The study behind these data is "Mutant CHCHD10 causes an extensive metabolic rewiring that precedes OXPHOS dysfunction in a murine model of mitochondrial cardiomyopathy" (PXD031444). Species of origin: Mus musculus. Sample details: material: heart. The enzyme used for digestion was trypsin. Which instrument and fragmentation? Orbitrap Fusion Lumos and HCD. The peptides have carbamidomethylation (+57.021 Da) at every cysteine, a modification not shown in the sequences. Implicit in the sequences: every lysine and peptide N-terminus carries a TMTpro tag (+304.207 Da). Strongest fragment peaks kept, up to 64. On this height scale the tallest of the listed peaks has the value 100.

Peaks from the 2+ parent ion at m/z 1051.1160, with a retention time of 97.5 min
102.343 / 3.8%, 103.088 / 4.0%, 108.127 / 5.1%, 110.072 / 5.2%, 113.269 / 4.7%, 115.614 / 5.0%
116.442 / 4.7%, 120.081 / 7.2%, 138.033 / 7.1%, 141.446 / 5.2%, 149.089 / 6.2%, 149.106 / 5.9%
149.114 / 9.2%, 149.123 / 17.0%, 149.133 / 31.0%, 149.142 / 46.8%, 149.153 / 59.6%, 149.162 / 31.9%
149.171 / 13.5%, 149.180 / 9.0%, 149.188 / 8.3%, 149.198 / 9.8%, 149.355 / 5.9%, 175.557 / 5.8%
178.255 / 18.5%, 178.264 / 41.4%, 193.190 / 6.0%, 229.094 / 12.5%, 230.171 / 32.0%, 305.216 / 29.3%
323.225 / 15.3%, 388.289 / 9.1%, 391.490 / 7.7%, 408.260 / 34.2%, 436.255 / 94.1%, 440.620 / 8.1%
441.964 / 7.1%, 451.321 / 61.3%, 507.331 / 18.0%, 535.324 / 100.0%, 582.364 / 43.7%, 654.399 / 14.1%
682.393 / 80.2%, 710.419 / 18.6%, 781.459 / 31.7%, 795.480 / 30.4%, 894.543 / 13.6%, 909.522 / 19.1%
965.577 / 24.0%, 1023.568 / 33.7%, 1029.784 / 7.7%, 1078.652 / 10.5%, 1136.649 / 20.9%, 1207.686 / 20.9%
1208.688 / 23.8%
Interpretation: MVFINNIALAQMK
Assignment confidence: almost certain
Could also be: nothing close
Mods: only the fixed ones
Chemical formula: C83[13C]14H163N19[15N]4O23S2
Error: +4.3 ppm
Cleavages seen: 12 of 12
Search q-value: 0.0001
Labelled peaks:
102.343 / 3.8% n/a, 103.088 / 4.0% n/a, 108.127 / 5.1% n/a, 110.072 / 5.2% n/a, 113.269 / 4.7% n/a, 115.614 / 5.0% n/a
116.442 / 4.7% n/a, 120.081 / 7.2% immonium F, 138.033 / 7.1% n/a, 141.446 / 5.2% n/a, 149.089 / 6.2% n/a, 149.106 / 5.9% n/a
149.114 / 9.2% n/a, 149.123 / 17.0% n/a, 149.133 / 31.0% n/a, 149.142 / 46.8% n/a, 149.153 / 59.6% n/a, 149.162 / 31.9% n/a
149.171 / 13.5% n/a, 149.180 / 9.0% n/a, 149.188 / 8.3% n/a, 149.198 / 9.8% n/a, 149.355 / 5.9% n/a, 175.557 / 5.8% n/a
178.255 / 18.5% n/a, 178.264 / 41.4% n/a, 193.190 / 6.0% n/a, 229.094 / 12.5% internal NN, 230.171 / 32.0% n/a, 305.216 / 29.3% cleaved tag
323.225 / 15.3% n/a, 388.289 / 9.1% n/a, 391.490 / 7.7% n/a, 408.260 / 34.2% a1, 436.255 / 94.1% b1, 440.620 / 8.1% n/a
441.964 / 7.1% n/a, 451.321 / 61.3% y1, 507.331 / 18.0% a2, 535.324 / 100.0% b2, 582.364 / 43.7% y2, 654.399 / 14.1% a3
682.393 / 80.2% b3, 710.419 / 18.6% y3, 781.459 / 31.7% y4, 795.480 / 30.4% b4, 894.543 / 13.6% y5, 909.522 / 19.1% b5
965.577 / 24.0% y6, 1023.568 / 33.7% b6, 1029.784 / 7.7% n/a, 1078.652 / 10.5% y7, 1136.649 / 20.9% b7, 1207.686 / 20.9% b8
1208.688 / 23.8% b8 iso1